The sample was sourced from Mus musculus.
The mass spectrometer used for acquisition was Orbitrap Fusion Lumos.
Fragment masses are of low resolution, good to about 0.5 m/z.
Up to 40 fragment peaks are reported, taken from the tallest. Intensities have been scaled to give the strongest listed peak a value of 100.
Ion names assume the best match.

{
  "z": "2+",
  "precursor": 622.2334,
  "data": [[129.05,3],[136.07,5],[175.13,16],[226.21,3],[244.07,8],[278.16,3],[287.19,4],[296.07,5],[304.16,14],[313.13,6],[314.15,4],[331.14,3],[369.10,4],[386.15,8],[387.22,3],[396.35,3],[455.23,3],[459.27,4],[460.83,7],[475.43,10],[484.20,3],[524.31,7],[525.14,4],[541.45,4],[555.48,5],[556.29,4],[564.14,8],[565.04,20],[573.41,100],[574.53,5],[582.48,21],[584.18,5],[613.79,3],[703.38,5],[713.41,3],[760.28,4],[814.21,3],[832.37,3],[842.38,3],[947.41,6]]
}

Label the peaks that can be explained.
175.13	y1
304.16	y2
386.15	b3
287.19	y2-NH3
760.28	y6-H3PO4
369.10	b3-NH3
455.23	b4-H3PO4
584.18	b5-H3PO4
713.41	b6-H3PO4
842.38	b7-H3PO4
129.05	a1
573.41	prec-H3PO4(2+)

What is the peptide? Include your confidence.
{"RNDS[Phospho]EEEER": 0.99}

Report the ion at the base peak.
m/z 573.41 is due to prec-H3PO4(2+), that is, the whole peptide after loss of phosphoric acid.

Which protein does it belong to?
PAX3- and PAX7-binding protein 1 (Paxbp1, P58501), residues 13 to 21.

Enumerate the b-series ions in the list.
b3.